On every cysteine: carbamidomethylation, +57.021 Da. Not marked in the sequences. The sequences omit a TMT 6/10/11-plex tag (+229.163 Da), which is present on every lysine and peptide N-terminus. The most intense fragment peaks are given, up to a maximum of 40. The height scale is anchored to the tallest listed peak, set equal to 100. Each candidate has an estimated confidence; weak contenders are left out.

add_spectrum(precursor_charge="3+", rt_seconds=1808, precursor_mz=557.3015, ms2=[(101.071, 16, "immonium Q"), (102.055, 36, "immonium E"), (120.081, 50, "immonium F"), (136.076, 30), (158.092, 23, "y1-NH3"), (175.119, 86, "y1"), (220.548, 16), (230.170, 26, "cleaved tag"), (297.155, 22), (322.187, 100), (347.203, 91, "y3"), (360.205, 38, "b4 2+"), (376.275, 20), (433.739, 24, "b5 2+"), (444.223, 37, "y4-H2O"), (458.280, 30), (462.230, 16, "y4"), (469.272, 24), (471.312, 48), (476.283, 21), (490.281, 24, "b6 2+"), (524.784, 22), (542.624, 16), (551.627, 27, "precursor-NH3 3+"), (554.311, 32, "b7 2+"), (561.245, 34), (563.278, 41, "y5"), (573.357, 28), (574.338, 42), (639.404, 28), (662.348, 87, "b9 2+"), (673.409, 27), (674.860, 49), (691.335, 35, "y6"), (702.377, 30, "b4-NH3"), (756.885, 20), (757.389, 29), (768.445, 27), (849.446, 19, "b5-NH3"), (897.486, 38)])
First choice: RFGEFLQTDTAR
Posterior probability: 0.99
Modified residues: only the fixed ones
Calculated monoisotopic mass: 1668.8787 Da
Mass error: +2.4 ppm
Explained intensity: 52%
Bonds covered: 7 of 11
Taxon: Oceanidesulfovibrio marinus

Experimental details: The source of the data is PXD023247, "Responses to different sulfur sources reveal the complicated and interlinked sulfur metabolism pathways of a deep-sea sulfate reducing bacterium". Sample origin: Oceanidesulfovibrio marinus. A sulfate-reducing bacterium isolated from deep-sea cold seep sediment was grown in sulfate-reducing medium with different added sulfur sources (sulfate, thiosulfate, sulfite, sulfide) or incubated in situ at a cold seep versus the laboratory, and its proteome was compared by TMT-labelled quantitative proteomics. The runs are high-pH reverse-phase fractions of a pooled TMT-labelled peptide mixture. Experimental condition: run type: fraction series; strain: CS1; material: cells. Proteins were digested with trypsin. Precursors were fragmented using HCD; instrument: Q Exactive Plus.